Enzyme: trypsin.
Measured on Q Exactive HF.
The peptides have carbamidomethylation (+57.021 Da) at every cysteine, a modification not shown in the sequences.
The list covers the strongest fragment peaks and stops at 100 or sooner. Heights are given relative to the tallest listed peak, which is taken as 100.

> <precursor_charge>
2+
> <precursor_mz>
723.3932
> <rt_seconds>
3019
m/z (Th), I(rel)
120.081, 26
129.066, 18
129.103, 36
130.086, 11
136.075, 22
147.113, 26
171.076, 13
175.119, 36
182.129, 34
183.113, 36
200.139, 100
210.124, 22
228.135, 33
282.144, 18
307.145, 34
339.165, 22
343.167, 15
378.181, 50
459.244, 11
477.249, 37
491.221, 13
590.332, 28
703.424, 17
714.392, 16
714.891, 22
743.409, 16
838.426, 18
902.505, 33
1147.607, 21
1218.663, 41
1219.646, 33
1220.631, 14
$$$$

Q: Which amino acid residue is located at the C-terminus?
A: K (lysine).

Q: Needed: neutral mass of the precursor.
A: 1444.772 Da, calculated as (m/z − 1.00728) × 2.

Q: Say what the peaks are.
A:
ion	m/z
a_2+	200.14
y_3+	378.18
y_12+	1218.66
y_4+	477.25
y_1-H2O+	129.10
y_2+	307.15
y_8+	902.51
b_2+	228.14
y_5+	590.33
y_1+	147.11
p-NH3++	714.89
b_4-NH3+	339.17
b_2-H2O+	210.12
y_11+	1147.61
int. AG	129.07
b_3-NH3+	282.14
b_9-H2O+	838.43
y_6+	703.42
p-H2O++	714.39
y_1-NH3+	130.09

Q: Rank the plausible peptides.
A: QVAGSTAQLLVACK
P(correct): 99%
Alternatives: n/a

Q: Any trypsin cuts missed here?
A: Zero missed sites.